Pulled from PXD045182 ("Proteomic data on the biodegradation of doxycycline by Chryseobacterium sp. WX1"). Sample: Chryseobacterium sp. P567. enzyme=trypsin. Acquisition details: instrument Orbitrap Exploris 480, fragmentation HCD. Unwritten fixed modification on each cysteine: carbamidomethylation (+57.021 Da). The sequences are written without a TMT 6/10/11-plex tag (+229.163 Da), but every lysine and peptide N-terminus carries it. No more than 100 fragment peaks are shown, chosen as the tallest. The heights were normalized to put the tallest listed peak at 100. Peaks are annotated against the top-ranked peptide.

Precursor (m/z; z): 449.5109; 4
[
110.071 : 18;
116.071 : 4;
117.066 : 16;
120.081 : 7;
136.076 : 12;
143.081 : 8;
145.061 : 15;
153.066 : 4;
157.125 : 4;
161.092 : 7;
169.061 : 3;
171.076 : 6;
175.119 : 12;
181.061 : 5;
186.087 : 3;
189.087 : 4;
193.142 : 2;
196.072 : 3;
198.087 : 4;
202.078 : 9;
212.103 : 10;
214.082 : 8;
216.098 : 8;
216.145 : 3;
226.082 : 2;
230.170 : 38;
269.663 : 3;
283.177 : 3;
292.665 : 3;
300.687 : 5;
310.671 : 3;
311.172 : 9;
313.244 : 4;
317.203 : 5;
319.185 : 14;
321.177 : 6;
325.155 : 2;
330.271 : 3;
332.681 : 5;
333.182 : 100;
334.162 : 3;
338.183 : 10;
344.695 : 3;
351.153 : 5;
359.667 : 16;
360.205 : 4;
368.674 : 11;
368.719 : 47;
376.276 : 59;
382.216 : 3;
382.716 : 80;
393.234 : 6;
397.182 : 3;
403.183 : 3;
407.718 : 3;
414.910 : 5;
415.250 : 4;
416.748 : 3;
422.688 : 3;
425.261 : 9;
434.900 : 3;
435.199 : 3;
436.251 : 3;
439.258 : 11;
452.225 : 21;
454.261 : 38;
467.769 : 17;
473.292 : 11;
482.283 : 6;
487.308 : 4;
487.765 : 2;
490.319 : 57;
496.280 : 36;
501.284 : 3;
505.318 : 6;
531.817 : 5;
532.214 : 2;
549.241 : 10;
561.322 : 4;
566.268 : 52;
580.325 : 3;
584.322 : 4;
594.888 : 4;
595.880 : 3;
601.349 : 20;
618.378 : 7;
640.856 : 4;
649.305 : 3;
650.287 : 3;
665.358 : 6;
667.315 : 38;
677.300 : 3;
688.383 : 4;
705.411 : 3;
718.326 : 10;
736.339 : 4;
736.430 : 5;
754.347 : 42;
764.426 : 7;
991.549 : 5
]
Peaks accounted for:
| m/z | ion |
|---|---|
| 376.276 | y1 +K |
| 490.319 | y2 +N |
| 618.378 | y3 +Q |
| 705.411 | y4 +S |
| 317.203 | b1 +S |
| 454.261 | b2 +H |
| 665.358 | b4 +PN |
| 333.182 | b4 2+ |
| 764.426 | b5 +V |
| 382.716 | b5 2+ |
| 439.258 | b6 2+ +I |
| 467.769 | b7 2+ +G |
| 991.549 | b8 +G |
| 496.280 | b8 2+ |
| 473.292 | y2-NH3 |
| 601.349 | y3-NH3 |
| 688.383 | y4-NH3 |
| 344.695 | y4-NH3 2+ |
| 436.251 | b2-H2O |
| 487.765 | b8-NH3 2+ |
| 580.325 | b10-H2O 2+ |
| 736.430 | a5 |
| 198.087 | int. SQ-H2O |
| 212.103 | int. PN |
| 216.098 | int. SQ |
| 311.172 | int. PNV |
| 110.071 | immonium H |
| 230.170 | intact tag |
Candidates, best first:
- SHPNVIGGVSQNK 0.99
PTMs: only the fixed ones | Chemical formula: C72[13C]8H133N21[15N]2O23 | Theoretical neutral mass: 1794.0154 Da | Mass error: -0.5 ppm | Intensity explained: 50% | Bonds covered: 11 of 12 | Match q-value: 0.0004 | Protein: Orotate phosphoribosyltransferase (pyrE, A0A1Z3W4F0) | Order taken from the database: P3-N4